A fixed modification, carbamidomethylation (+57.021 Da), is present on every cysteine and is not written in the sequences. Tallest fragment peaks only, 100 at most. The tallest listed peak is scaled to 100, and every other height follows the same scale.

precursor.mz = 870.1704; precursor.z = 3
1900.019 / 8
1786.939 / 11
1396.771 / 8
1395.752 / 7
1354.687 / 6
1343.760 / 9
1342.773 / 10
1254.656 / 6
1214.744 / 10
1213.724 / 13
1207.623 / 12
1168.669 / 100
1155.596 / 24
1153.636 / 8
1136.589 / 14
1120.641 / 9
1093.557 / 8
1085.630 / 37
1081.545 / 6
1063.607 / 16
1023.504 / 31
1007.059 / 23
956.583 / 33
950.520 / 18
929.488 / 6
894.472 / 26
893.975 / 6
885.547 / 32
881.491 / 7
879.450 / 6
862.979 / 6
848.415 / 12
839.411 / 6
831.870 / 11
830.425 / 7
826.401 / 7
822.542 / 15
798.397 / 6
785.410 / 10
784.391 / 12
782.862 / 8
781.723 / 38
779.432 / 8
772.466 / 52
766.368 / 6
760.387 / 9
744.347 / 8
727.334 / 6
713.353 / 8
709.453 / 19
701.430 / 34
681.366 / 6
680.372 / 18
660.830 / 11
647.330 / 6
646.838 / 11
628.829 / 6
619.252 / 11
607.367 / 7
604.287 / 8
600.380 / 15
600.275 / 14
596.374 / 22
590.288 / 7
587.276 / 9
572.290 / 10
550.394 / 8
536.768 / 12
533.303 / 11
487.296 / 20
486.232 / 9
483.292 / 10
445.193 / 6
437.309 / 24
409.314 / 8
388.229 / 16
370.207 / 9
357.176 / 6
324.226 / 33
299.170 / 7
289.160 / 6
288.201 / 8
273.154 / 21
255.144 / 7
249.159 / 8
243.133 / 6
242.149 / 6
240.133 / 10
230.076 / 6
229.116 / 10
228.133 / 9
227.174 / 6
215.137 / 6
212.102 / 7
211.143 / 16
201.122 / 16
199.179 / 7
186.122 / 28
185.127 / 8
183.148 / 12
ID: SGKPLLIISEDIEKEALATLVVNR (almost certain)
Formula: C116H202N30O37; Calculated mass: 2607.4847 Da; Precursor mass error: +1.8 ppm; Cleavages seen: 18 of 23; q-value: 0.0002; Order not shown by the fragments: S1-K3, S9-D11, N23-R24
Marked peaks:
y21^2+	1168.669
y7	772.466
y10	1085.630
y6	701.430
y9	956.583
int. PLL	324.226
y8	885.547
int. GK	186.122
int. PLLI	437.309
y18^2+	1007.059
b6	596.374
b3	273.154
y4	487.296
b7	709.453
y17^2+	950.520
y3	388.229
int. IS	201.122
y19^2+	1063.607
int. PL	211.143
y5	600.380
b8	822.542
y11	1213.724
int. PL-CO	183.148
y16	1786.939
b5	483.292
int. DI	229.116
y12	1342.773
b4	370.207
b11	1153.636
y17	1900.019
int. AL	185.127
int. PLLII	550.394
b13	1395.752
int. LL-CO	199.179
y11^2+	607.367
b3-H2O	255.144
y2	289.160
b5^2+	242.149
y16^2+	893.975
int. TL	215.137
int. IE	243.133
int. ISED	445.193
int. LL	227.174

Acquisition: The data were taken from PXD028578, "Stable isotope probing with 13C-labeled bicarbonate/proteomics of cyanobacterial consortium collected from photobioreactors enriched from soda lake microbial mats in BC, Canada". The sample was taken from Phormidium sp. OSCR. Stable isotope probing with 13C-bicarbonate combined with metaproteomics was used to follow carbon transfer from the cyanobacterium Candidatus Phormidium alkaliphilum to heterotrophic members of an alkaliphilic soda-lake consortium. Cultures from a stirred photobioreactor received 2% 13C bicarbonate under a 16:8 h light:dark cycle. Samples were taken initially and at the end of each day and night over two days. Recorded for this sample: material: cell pellet; treatment: 13C-bicarbonate (2% 13C); setting: stirred photobioreactor, 16:8 h light:dark. Proteins were digested with trypsin. Precursors were fragmented using HCD; instrument: Q Exactive.